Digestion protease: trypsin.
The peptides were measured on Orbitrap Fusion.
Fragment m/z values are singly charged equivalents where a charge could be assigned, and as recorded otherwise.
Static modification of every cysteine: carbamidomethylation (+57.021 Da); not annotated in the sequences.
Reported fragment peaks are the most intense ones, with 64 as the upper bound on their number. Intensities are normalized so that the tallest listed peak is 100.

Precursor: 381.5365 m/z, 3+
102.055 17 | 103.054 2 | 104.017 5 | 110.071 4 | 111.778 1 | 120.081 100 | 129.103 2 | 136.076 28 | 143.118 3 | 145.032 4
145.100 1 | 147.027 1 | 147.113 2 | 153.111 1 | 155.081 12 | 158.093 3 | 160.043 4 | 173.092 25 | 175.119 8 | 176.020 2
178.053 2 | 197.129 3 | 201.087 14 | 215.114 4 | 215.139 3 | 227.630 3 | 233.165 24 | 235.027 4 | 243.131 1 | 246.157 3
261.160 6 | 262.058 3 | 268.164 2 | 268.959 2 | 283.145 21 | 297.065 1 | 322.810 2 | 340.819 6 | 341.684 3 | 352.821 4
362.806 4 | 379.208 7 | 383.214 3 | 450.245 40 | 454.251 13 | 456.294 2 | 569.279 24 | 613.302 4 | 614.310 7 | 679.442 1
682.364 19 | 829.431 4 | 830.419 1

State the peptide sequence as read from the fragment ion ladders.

The 3+ precursor ion, m/z 381.5365, has neutral mass 1141.588 Da.

y ions: C-terminus first, starting mass water plus a proton (19.018):
y1 175.119: +156.101 = R
y2 246.157: +71.038 = A
y3 383.214: +137.057 = H
y4 454.251: +71.037 = A
y5 569.279: +115.028 = D
y6 682.364: +113.085 = L/I
y7 829.431: +147.067 = F
Difference between MH+ and the last y ion: 313.16 = unidentified residues

From these steps alone: [gap 313.16]FLDAHAR. I and L are not distinguished.

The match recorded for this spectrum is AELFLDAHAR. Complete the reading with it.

- AEL: calculated 313.164, observed 313.16
Calculated mass 1141.588 Da; observed 1141.588 Da.

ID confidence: 0.99
Ions assigned:
mz,ion
102.06,imm(E)
110.07,imm(H)
120.08,imm(F)
158.09,y1-17
173.09,a2
175.12,y1
201.09,b2
227.63,y4^2
233.17,internal-LF-28
246.16,y2
261.16,internal-LF
341.68,y6^2
383.21,y3
454.25,y4
569.28,y5
682.36,y6
829.43,y7